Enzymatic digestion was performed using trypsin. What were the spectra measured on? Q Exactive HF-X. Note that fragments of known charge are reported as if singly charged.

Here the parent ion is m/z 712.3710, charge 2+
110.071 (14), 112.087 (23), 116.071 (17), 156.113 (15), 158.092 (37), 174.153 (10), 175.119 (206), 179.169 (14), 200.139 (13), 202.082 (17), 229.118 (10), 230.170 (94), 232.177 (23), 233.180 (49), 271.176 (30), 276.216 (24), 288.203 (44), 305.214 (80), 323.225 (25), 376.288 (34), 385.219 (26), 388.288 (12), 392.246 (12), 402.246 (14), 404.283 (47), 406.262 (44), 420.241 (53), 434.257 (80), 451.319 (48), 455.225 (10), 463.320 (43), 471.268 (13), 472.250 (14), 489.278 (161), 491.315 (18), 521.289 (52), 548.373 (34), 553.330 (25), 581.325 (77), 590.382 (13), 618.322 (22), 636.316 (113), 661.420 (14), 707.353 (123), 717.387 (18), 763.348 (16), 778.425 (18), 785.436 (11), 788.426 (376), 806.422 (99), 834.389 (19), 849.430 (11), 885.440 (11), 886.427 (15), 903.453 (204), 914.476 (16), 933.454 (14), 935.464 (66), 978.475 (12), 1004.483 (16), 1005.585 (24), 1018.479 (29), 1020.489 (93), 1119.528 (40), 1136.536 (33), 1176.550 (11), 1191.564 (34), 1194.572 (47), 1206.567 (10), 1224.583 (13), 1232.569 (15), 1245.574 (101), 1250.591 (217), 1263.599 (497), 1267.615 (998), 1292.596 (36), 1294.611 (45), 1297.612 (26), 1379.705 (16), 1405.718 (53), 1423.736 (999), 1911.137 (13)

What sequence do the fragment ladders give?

Precursor at m/z 712.3710 and 2+, hence neutral mass 1422.727 Da.

y fragments, read from the C-terminus, starting with one water and one proton (19.018):
y1 175.119: +156.101 = R
y2 288.203: +113.084 = L/I
y3 402.246: +114.043 = N
y4 489.278: +87.032 = S
y5 618.322: +129.044 = E
y6 717.387: +99.065 = V
y7 788.426: +71.039 = A
y8 903.453: +115.027 = D
y9 1018.479: +115.026 = a gap consistent with D
The last y ion falls 405.26 short of MH+, which corresponds to T with the terminal +304.21

b ions read from the N-terminal end; the starting point is a proton (1.007):
b1 406.262: +405.255 = T with the terminal +304.21
b2 521.289: +115.027 = a gap consistent with D
b3 636.316: +115.027 = D
b4 707.353: +71.037 = A
b5 806.422: +99.069 = V
b6 935.464: +129.042 = E
b8 1136.536: +201.072 = a gap, perhaps N + S
MH+ minus water minus the last b ion: 269.19 = a gap, perhaps L/I + R

Putting the steps together: [TMTpro]-T[115.027]DAVESNLR. This is not a full sequence. L = Leu or Ile.

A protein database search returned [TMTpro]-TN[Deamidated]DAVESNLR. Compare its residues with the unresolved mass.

115.027 = N[Deamidated] (calculated 115.027)
Calculated mass 1422.728 Da; observed 1422.727 Da.

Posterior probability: 99%
Labelled peaks: [(175.119, "y1"), (288.203, "y2"), (402.246, "y3"), (489.278, "y4"), (618.322, "y5"), (717.387, "y6"), (788.426, "y7"), (903.453, "y8"), (1018.479, "y9"), (406.262, "b1"), (521.289, "b2"), (636.316, "b3"), (707.353, "b4"), (806.422, "b5"), (935.464, "b6"), (1136.536, "b8"), (158.092, "y1-17"), (271.176, "y2-17"), (385.219, "y3-17"), (471.268, "y4-18"), (472.250, "y4-17"), (885.440, "y8-18"), (886.427, "y8-17"), (1004.483, "b7-18"), (778.425, "a5"), (1423.736, "parent"), (112.087, "imm R-17"), (305.214, "tag ion")]